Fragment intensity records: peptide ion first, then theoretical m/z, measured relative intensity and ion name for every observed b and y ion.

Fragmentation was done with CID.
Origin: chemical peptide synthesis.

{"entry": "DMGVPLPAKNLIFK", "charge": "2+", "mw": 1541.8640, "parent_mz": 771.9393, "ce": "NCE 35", "mz_values": [247.0747, 294.1812, 304.0962, 403.1646, 465.7922, 512.2682, 520.3494, 522.3342, 570.8606, 613.3014, 620.3948, 625.3523, 634.3923, 648.9055, 698.8865, 714.4258, 762.4872, 833.5244, 930.5771, 1043.6611, 1136.6133, 1140.7140, 1249.6973, 1296.8038, 1396.7657], "intensity_values": [6, 4, 20, 8, 24, 1, 1, 2, 36, 3, 4, 1, 2, 8, 2, 42, 8, 2, 38, 3, 2, 100, 7, 1, 2], "assignment": ["b2", "y2", "b3", "b4", "y8++", "b10++", "y4", "y9++", "y10++", "b6", "y11++", "b12++", "y5", "y12++", "b13++", "y13++", "y6", "y7", "y8", "y9", "b11", "y10", "b12", "y12", "b13"]}

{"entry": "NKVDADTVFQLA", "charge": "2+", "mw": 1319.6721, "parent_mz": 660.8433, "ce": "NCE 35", "mz_values": [203.1390, 243.1452, 331.1976, 342.2136, 372.6798, 457.2405, 478.2660, 495.7482, 528.2776, 559.7775, 577.3344, 603.8219, 616.3195, 643.3046, 678.3821, 744.3522, 793.4091, 843.4207, 864.4462, 979.4731, 990.4891, 1078.5415, 1118.5476], "intensity_values": [3, 2, 4, 3, 1, 7, 17, 5, 8, 19, 4, 4, 100, 24, 5, 7, 4, 37, 4, 4, 18, 6, 25], "assignment": ["y2", "b2", "y3", "b3", "b7++", "b4", "y4", "b9++", "b5", "b10++", "y5", "y11++", "b11++", "b6", "y6", "b7", "y7", "b8", "y8", "y9", "b9", "y10", "b10"]}

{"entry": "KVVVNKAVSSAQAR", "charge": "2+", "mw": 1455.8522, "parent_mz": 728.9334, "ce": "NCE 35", "mz_values": [246.1561, 327.2391, 374.2146, 426.3075, 445.2518, 516.2833, 532.2838, 540.3504, 565.8174, 606.3589, 615.3517, 619.3158, 641.8775, 664.8859, 668.4454, 718.3842, 739.4825, 789.4213, 838.5509, 917.5163, 925.5829, 1012.6149, 1031.5592, 1083.6521, 1130.6277, 1211.7107, 1229.6960, 1282.7478, 1328.7645], "intensity_values": [1, 5, 3, 14, 5, 2, 19, 4, 4, 2, 38, 39, 2, 31, 27, 41, 5, 100, 20, 30, 6, 4, 50, 1, 30, 2, 7, 4, 2], "assignment": ["y2", "b3", "y3", "b4", "y4", "y10++", "y5", "b5", "y11++", "b12++", "y12++", "y6", "b13++", "y13++", "b6", "y7", "b7", "y8", "b8", "y9", "b9", "b10", "y10", "b11", "y11", "b12", "y12", "b13", "y13"]}

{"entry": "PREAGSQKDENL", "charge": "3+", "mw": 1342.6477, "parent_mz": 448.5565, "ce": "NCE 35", "mz_values": [363.6801, 427.7276, 485.2411, 549.7623, 598.2944, 606.7838, 618.3093], "intensity_values": [2, 12, 1, 4, 8, 100, 2], "assignment": ["b7++", "b8++", "b9++", "b10++", "b6", "b11++", "y5"]}

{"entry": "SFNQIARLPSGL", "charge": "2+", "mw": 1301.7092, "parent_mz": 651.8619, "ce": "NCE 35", "mz_values": [276.1554, 349.1506, 373.2082, 465.7614, 477.2092, 477.7902, 486.2922, 514.2878, 534.8116, 557.8038, 586.3146, 590.2933, 608.3458, 642.3933, 661.3304, 713.4304, 817.4315, 826.5145, 930.5156, 954.5731, 1068.6160, 1114.6003], "intensity_values": [2, 2, 56, 2, 7, 2, 24, 8, 11, 14, 13, 18, 3, 30, 2, 52, 28, 18, 100, 4, 3, 1], "assignment": ["y3", "b3", "y4", "b8++", "b4", "y9++", "y5", "b9++", "y10++", "b10++", "b11++", "b5", "y11++", "y6", "b6", "y7", "b7", "y8", "b8", "y9", "y10", "b10"]}